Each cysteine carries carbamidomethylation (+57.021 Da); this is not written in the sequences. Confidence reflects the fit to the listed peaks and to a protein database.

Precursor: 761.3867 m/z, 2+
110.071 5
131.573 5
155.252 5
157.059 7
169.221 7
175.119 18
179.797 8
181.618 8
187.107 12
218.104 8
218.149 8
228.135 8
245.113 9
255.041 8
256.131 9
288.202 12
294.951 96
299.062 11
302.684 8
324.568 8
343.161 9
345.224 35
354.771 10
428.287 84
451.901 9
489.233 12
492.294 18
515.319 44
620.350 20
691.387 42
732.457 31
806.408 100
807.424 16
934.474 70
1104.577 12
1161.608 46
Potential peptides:
1) VSSSGGLQN[Deamidated]AQFGIR - 0.99
Chemical formula: C64H104N20O23 | Precursor mass error: +0.3 ppm | Cleavages seen: 11 of 14 | Protein match: N-acetylglucosamine-1-phosphodiester alpha-N-acetylglucosaminidase (NAGPA, Q9UK23) | Position in protein: 159-173 | Species: Homo sapiens | Neutral mass: 1520.759 Da | Residues whose order the peaks leave open: V1-S2, G6-L7
Fragment ions: 175.12: y1; 187.11: b2; 228.14: GGL internal; 256.13: b3-H2O; 288.20: y2; 343.16: b4-H2O; 345.22: y3; 492.29: y4; 620.35: y5; 691.39: y6; 806.41: y7; 934.47: y8; 1104.58: y10; 1161.61: y11

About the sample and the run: Species sampled: Homo sapiens. Protein digestion was performed with trypsin. Peptides were fragmented with HCD.